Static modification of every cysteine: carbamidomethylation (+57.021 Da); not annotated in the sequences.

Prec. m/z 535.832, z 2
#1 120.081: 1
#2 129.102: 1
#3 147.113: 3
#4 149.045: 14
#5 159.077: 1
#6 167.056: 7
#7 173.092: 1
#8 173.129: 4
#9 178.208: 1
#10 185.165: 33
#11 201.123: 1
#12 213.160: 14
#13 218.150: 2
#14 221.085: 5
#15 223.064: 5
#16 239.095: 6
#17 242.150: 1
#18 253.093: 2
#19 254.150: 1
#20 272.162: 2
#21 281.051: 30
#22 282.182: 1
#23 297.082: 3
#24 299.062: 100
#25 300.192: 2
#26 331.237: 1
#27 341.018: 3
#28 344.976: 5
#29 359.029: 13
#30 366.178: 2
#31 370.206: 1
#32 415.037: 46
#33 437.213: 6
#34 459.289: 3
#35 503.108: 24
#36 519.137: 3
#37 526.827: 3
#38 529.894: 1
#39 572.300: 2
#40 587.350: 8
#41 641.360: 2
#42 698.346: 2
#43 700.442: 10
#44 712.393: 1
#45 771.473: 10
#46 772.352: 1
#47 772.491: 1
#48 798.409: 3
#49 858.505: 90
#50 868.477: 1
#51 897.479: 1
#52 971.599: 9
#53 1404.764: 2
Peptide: VLSALQQLAK, probability 99%
Modified residues: none
Formula: C48H87N13O14
Theoretical neutral mass: 1069.6495 Da
Protein: NADH dehydrogenase [ubiquinone] 1 alpha subcomplex subunit 2 (LOC113492964, A0A7E5VDY5)
Protein's organism: Trichoplusia ni
Neutral mass: 1069.649 Da
Assigned peaks: 858.505 y8, 185.165 a2, 213.160 b2, 771.473 y7, 700.442 y6, 587.350 y5, 147.113 y1, 459.289 y4, 526.827 p-18(2+), 300.192 b3, 218.150 y2, 272.162 LSA internal, 201.123 y2-17, 370.206 LQQ internal, 254.150 LSA-18 internal, 129.102 y1-18, 331.237 y3, 282.182 b3-18

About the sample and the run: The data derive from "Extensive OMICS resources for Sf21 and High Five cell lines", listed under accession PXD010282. Species listed for the study: Spodoptera frugiperda and Trichoplusia ni. Sample details: strain: High Five; material: cells; extract: tryptic peptides, high pH reversed-phase prefractionated; method: MaxQuant Andromeda peak list, HCD FTMS. Proteolysis was carried out with trypsin. Multiply charged fragments may be listed at their singly charged m/z, since the data were charge-deconvoluted.